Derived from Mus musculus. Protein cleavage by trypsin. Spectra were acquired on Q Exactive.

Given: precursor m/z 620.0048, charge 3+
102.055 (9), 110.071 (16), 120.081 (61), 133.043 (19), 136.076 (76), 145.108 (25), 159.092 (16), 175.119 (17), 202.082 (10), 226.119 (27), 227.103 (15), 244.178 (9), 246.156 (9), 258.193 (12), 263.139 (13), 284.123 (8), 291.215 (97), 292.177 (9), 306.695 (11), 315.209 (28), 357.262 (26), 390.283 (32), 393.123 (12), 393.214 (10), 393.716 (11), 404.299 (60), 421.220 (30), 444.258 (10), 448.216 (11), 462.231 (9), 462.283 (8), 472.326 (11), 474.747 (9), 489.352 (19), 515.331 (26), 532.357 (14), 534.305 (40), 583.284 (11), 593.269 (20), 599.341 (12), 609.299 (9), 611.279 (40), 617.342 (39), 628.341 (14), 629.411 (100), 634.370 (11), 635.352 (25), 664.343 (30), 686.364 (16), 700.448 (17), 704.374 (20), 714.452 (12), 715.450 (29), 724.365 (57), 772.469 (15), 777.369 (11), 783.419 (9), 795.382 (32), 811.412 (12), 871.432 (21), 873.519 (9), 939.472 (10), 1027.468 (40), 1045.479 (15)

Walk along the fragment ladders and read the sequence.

With m/z 620.0048 and charge 3+, the precursor has a neutral mass of 1856.993 Da.

Beginning at water plus a proton (19.018), read the y ions from the C-terminus:
y1 291.215: +272.197 = K(+144.10)
y2 404.299: +113.084 = L/I
y3 532.357: +128.058 = Q
y4 629.411: +97.054 = P
y5 700.448: +71.037 = A
The whole peptide (MH+) lies 1157.55 above the last y ion, matching a gap (residues unknown)

With a proton (1.007) as the starting point, the b ladder from the N-terminus reads:
b1 292.177: +291.170 = F with the terminal +144.10
b2 421.220: +129.043 = E
b3 534.305: +113.085 = L/I
b4 635.352: +101.047 = T
b5 795.382: +160.030 = C(+57.02)
b7 1045.479: +250.097 = a gap that may be S + Y (this step gives no order)

From b 1045.479, y 700.448 and the neutral mass: 113.08 = L/I

Sequence with mass gaps: [+144.1021]-FELTC[+57.0215][gap 250.097]LAPQLK[+144.1021]. Mass does not tell L from I, so L stands for either.

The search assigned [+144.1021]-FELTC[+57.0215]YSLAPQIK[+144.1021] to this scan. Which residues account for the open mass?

The gap of 250.097 is YS, calculated 250.095.
The whole peptide comes to 1856.995 Da, against 1856.993 measured.

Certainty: confident
Assigned peaks: 291.215 (y1), 404.299 (y2), 532.357 (y3), 629.411 (y4), 315.209 (y4++), 700.448 (y5), 292.177 (b1), 421.220 (b2), 534.305 (b3), 635.352 (b4), 795.382 (b5), 1045.479 (b7), 515.331 (y3-NH3), 306.695 (y4-NH3++), 617.342 (b4-H2O), 777.369 (b5-H2O), 1027.468 (b7-H2O), 226.119 (int PQ), 102.055 (immonium E), 120.081 (immonium F), 133.043 (immonium C(cam)), 136.076 (immonium Y), 145.108 (intact tag)